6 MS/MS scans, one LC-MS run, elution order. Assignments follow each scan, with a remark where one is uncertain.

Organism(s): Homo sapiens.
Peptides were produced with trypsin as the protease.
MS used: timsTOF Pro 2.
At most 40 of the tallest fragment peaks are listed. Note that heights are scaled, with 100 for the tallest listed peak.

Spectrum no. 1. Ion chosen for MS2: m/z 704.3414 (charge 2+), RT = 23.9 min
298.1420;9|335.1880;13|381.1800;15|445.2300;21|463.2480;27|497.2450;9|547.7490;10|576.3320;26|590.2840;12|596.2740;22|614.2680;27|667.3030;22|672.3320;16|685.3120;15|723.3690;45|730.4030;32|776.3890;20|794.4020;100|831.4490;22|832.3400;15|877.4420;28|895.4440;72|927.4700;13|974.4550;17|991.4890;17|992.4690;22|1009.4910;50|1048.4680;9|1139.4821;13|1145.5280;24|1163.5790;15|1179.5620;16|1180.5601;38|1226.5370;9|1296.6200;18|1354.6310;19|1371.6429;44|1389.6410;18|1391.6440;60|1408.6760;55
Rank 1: unidentified

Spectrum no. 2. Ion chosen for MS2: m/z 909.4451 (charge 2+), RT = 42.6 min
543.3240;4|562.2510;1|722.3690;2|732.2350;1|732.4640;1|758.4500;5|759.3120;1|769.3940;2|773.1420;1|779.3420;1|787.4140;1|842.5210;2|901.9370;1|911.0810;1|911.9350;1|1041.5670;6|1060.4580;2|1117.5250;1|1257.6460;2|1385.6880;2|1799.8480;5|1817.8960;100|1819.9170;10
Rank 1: VM[Dioxidation]LGETNPADSKPGTIR - 40%
Fragment ions: [(1817.8960, "prec"), (1041.5670, "y10"), (758.4500, "y7"), (543.3240, "y5"), (1060.4580, "b10"), (1385.6880, "y13"), (769.3940, "y15-H2O^2"), (562.2510, "b5")]

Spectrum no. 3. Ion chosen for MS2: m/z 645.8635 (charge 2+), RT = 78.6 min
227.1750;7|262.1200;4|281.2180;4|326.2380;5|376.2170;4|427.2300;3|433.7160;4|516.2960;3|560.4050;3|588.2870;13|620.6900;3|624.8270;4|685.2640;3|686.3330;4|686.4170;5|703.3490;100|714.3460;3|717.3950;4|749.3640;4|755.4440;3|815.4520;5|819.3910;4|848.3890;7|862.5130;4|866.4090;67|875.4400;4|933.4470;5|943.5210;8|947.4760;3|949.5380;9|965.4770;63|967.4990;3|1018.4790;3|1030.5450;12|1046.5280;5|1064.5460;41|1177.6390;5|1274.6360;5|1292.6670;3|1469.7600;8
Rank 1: LLVVYPW[Oxidation]TQR - 65%; else LLVVYP[Oxidation]WTQR - 10%
The fragments leave the site open.
Fragment ions, assuming the first: [(703.3490, "y5"), (866.4090, "y6"), (965.4770, "y7"), (1064.5460, "y8"), (588.2870, "y4-H2O"), (848.3890, "y6-H2O"), (227.1750, "b2"), (1177.6390, "y9"), (1046.5280, "y8-H2O"), (326.2380, "b3"), (686.3330, "y5-NH3"), (433.7160, "y6^2"), (947.4760, "y7-H2O")]

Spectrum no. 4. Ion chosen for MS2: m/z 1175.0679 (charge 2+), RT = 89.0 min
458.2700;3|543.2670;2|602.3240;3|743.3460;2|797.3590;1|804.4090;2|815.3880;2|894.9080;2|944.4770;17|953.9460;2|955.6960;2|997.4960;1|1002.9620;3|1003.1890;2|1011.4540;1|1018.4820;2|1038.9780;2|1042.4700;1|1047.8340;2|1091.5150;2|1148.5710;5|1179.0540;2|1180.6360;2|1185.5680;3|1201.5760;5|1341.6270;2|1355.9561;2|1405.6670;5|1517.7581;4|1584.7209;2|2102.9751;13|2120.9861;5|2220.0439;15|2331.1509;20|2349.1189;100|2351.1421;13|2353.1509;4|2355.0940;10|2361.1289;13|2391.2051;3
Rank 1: LTRNVT[Phospho]KDHIM[Oxidation]EIFSTYGK - 20%; else LT[Phospho]RNVTKDHIM[Oxidation]EIFSTYGK - 10%
The fragments leave the site open.
Fragment ions, assuming the first: [(2349.1189, "prec"), (944.4770, "y8"), (1405.6670, "b11"), (1091.5150, "y9"), (815.3880, "b13-H2O^2"), (1341.6270, "y11")]

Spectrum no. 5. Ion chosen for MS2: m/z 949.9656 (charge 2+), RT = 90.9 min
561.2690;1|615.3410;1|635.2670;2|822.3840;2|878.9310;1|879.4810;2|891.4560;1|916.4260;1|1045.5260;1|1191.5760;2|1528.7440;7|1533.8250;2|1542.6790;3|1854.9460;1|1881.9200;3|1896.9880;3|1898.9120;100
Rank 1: AAIDW[Trp->Kynurenin]FDGKEFSGNPIK - 40%
Fragment ions: [(1528.7440, "y13"), (1542.6790, "b14"), (822.3840, "y14^2"), (561.2690, "b5"), (891.4560, "y8"), (615.3410, "y6"), (878.9310, "y15^2")]

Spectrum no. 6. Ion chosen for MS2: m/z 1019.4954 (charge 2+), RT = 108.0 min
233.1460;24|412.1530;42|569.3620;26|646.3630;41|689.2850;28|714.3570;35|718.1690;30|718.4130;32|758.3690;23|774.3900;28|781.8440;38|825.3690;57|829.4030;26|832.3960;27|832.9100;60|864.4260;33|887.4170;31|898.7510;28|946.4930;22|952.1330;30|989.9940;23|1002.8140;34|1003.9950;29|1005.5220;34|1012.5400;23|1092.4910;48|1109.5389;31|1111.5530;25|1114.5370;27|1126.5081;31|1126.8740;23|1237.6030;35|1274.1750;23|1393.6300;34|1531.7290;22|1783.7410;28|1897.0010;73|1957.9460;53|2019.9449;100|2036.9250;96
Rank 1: unidentified